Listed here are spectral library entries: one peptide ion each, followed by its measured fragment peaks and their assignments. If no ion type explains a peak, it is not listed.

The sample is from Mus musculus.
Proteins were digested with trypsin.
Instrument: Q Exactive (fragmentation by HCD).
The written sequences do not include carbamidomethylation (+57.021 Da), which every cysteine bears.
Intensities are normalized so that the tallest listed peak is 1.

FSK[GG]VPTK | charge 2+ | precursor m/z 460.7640
(70.066; 0.204) "imm(P)"
(72.081; 0.144) "imm(V)"
(74.061; 0.038) "imm(T)"
(84.081; 0.539) "imm(K-NH3)"
(120.081; 1.000) "imm(F)"
(129.102; 0.237) "y1-H2O"
(130.087; 0.159) "y1-NH3"
(147.113; 0.292) "y1"
(199.107; 0.023) "int. PT"
(207.113; 0.208) "a2"
(235.108; 0.108) "b2"
(248.160; 0.187) "y2"
(327.203; 0.037) "y3-H2O"
(342.213; 0.028) "int. K[GG]V"
(345.213; 0.470) "y3"
(387.228; 0.029) "y6 2+"
(429.245; 0.040) "int. SK[GG]V"
(444.281; 0.107) "y4"
(449.246; 0.030) "a3"
(477.249; 0.027) "b3"
(558.303; 0.024) "b4-H2O"
(576.315; 0.084) "b4"
(686.423; 0.134) "y5"
(773.449; 0.193) "y6"
Match confidence: 99%

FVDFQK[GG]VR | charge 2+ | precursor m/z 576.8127
(84.045; 0.067) "imm(Q-NH3)"
(101.071; 0.156) "imm(Q)"
(120.081; 1.000) "imm(F)"
(175.119; 0.143) "y1"
(219.149; 0.890) "a2"
(235.108; 0.084) "int. DF-CO"
(247.144; 0.205) "b2"
(263.103; 0.020) "int. DF"
(274.187; 0.070) "y2"
(362.171; 0.132) "b3"
(481.238; 0.019) "b7-NH3 2+"
(516.328; 0.158) "y3"
(644.381; 0.233) "y4"
(791.448; 0.240) "y5"
(889.453; 0.025) "y6-NH3"
(906.477; 0.971) "y6"
(1005.538; 0.075) "y7"
Match confidence: 99%

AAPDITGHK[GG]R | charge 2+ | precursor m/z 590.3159
(86.097; 0.093) "imm(L/I)"
(115.087; 0.083) "a2"
(143.081; 0.038) "b2"
(175.119; 0.036) "y1"
(213.087; 0.398) "int. PD"
(326.172; 0.092) "int. PDI"
(356.698; 0.034) "y5 2+"
(413.236; 0.053) "y6 2+"
(470.749; 0.154) "y7 2+"
(510.271; 0.109) "y8-H2O 2+"
(519.278; 1.000) "y8 2+"
(554.796; 0.033) "y9 2+"
(611.337; 0.234) "y4"
(712.384; 0.334) "y5"
(825.465; 0.114) "y6"
(940.489; 0.104) "y7"
(1037.540; 0.108) "y8"
Match confidence: 99%